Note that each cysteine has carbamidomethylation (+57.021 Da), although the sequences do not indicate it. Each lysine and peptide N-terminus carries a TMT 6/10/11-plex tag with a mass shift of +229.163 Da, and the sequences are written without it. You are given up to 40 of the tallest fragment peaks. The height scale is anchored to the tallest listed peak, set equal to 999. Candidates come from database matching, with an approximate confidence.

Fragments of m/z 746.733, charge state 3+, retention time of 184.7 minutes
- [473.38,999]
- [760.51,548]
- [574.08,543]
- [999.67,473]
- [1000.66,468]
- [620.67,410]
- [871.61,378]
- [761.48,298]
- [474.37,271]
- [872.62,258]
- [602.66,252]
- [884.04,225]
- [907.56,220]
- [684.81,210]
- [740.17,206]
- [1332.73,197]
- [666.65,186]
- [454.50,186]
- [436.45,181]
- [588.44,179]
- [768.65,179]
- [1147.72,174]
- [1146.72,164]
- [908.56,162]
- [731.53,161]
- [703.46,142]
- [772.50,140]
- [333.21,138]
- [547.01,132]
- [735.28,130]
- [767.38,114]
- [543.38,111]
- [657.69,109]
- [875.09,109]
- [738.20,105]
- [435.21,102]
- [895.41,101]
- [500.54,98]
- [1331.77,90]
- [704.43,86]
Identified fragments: 436.45 -> b6 2+; 454.50 -> y6 2+; 473.38 -> y2; 474.37 -> y2 M+1; 500.54 -> b7 2+; 543.38 -> b3; 547.01 -> y8 2+; 574.08 -> b8 2+; 588.44 -> y3; 602.66 -> b9 2+; 620.67 -> y9 2+; 657.69 -> b10-H2O 2+ or b4; 666.65 -> b10 2+; 684.81 -> y10 2+; 703.46 -> y4; 740.17 -> b11 2+; 760.51 -> y5; 761.48 -> y5 M+1; 768.65 -> b12 2+; 772.50 -> b5; 871.61 -> b6; 872.62 -> b6 M+1; 907.56 -> y6; 908.56 -> y6 M+1; 999.67 -> b7; 1146.72 -> b8; 1331.77 -> b10
ID: SLLNDVQFGQFGDDPK (secure, 99%)
Modified residues: only the fixed ones
Protein match: Cyclin-K (CCNK, O75909)
Protein's organism: Homo sapiens
Order taken from the database: S1-L3, N4-D5, P15-K16

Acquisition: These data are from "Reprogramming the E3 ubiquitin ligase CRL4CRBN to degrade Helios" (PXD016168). Sampled organism(s): Homo sapiens. Recorded for this sample: run type: fraction series; strain: Jurkat; material: cells; health: T-cell acute lymphoblastic leukemia cell line; time: 4 hours; tmt channels: vehicle (DMSO) x3, ALV1 1 µM, ALV2 1 µM; fraction: 13. The proteins had been digested by trypsin. Fragmentation by CID; spectra measured on Orbitrap Fusion Lumos. Fragment m/z values are accurate only to about 0.5.